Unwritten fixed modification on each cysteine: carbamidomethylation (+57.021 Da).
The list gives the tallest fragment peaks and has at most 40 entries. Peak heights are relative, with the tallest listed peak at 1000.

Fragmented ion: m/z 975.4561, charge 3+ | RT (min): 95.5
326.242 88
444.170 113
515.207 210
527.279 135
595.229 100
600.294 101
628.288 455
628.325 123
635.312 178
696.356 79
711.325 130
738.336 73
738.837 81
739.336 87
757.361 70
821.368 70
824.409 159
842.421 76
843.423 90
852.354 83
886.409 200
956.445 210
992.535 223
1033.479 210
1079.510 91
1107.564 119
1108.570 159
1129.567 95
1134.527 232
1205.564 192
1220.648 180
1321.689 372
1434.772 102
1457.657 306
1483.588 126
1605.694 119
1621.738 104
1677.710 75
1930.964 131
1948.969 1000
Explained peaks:
* 1457.657 = b12-H2O
* 1134.527 = y10
* 1033.479 = y9
* 886.409 = y8
* 1205.564 = y11
* 527.279 = y5
* 628.325 = y6
* 1129.567 = b9
* 326.242 = b3
* 757.361 = y7
Top candidate: VIILNNWEM[Oxidation]CADMLATFEETPDPAK
Reliability: 85%
Lower-ranked matches: something unlisted [15%]
Modifications: oxidation on M9; Share of listed intensity explained: 24%; Bonds covered: 9 of 24; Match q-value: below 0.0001; Protein match: Plasma retinol-binding protein II (rbp4, A0A8C9X4P9); Location: 76-100; Observed mass: 2923.346 Da; Stretches of unproven order: V1-I3, L4-M9, C10-L14, P21-K25
Looks chimeric with: AGEADAITLDGGDIYVAGLK (2+), giving b5 444.170, b6 515.207, b7 628.288, b9 842.421, y10 992.535, y11 1107.564, y12 1220.648, y13 1321.689, y14 1434.772

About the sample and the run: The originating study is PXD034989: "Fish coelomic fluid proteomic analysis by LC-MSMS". Digestion: trypsin. Note that the instrument was timsTOF Pro.